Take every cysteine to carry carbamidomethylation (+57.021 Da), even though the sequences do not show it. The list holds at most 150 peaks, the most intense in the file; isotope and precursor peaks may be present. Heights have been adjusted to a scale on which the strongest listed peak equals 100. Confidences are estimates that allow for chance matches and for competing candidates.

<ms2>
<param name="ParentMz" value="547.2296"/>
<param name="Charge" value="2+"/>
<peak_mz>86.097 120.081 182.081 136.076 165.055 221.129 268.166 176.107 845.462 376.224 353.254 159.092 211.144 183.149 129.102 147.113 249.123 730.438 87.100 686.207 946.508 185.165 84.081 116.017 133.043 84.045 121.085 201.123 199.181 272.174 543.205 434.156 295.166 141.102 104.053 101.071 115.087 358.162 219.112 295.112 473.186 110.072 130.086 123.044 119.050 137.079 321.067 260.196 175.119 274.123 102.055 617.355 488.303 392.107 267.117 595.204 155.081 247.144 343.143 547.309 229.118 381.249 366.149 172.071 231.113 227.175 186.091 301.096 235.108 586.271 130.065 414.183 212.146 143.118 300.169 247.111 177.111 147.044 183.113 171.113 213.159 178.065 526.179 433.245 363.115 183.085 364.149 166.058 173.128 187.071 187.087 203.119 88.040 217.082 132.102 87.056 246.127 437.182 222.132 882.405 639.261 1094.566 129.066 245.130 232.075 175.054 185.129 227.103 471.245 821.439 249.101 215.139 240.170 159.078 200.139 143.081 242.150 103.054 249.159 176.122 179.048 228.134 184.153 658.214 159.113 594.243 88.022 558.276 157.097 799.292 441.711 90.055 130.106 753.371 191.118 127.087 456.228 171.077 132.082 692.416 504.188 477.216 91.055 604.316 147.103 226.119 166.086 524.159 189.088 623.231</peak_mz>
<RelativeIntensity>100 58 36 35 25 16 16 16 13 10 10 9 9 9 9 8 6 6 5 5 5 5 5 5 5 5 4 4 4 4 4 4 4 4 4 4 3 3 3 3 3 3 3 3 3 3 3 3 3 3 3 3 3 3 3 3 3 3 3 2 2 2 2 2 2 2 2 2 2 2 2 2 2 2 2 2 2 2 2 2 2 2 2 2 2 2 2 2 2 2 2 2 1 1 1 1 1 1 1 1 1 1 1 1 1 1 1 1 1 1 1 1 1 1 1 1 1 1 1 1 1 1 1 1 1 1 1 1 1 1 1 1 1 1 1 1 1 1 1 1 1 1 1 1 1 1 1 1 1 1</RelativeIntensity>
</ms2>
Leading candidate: YMACCLLY
Confidence: 0.75
Observed mass: 1092.445 Da
Interpreted peaks:
y1 182.081
y2 295.166
b2 295.112
b3 366.149
b4 526.179
b5 686.207
b6 799.292
a2 267.117
a5 658.214
int MAC 363.115
int ACC 392.107
int CCL 434.156
imm. L/I 86.097
imm. M 104.053
imm. C(cam) 133.043
imm. Y 136.076
imm. L/I+i 87.100
imm. Y+i 137.079
y1+i 183.085

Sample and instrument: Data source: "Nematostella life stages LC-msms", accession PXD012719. The origin of the sample is Nematostella vectensis. Protein digestion was performed with trypsin. The spectra were recorded on Q Exactive. Peaks come from MaxQuant's processed lists, in which most multiply charged fragments are given as 1+.